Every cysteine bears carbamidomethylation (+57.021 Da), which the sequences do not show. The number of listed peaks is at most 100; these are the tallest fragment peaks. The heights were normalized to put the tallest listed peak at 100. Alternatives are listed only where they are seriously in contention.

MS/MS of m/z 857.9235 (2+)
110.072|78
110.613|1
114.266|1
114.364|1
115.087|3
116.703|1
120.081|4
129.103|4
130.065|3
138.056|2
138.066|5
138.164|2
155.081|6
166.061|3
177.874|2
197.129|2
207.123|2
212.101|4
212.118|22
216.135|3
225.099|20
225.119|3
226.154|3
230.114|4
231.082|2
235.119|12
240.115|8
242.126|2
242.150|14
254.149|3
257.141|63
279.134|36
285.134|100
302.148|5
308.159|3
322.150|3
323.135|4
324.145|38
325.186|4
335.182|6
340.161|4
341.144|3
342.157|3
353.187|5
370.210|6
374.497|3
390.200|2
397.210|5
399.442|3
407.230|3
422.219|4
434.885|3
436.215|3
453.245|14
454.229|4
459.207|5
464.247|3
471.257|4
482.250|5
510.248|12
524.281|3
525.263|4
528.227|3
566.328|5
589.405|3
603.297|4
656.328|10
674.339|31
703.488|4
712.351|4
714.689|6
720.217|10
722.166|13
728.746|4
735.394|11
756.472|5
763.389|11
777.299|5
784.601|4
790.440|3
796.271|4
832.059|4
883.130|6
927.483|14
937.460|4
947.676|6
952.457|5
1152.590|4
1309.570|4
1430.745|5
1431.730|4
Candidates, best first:
1) HFGPAPGVPHSHSKPY | 35%
Peaks accounted for:
- 285.13: b2
- 110.07: imm(H)
- 257.14: a2
- 324.15: b3-H2O
- 279.13: y2
- 674.34: int. PHSHSK
- 225.10: int. HS
- 510.25: b5
- 235.12: int. PH
- 763.39: b8
- 735.39: a8
- 155.08: int. GP
- 482.25: a5
- 952.46: y8
- 302.15: int. FGP
- 459.21: int. PHSH
- 120.08: imm(F)
- 325.19: int. APGV
- 254.15: int. PGV
- 226.15: int. KP
- 342.16: b3
- 322.15: int. PHS
- 407.23: y3
- 216.14: int. SK
- 390.20: y3-NH3
- 197.13: int. VP
- 207.12: int. PH-CO

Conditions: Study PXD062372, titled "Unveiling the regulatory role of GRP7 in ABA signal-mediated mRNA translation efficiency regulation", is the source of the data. This one is from Arabidopsis thaliana. The proteins had been digested by trypsin. MS/MS fragmentation: HCD.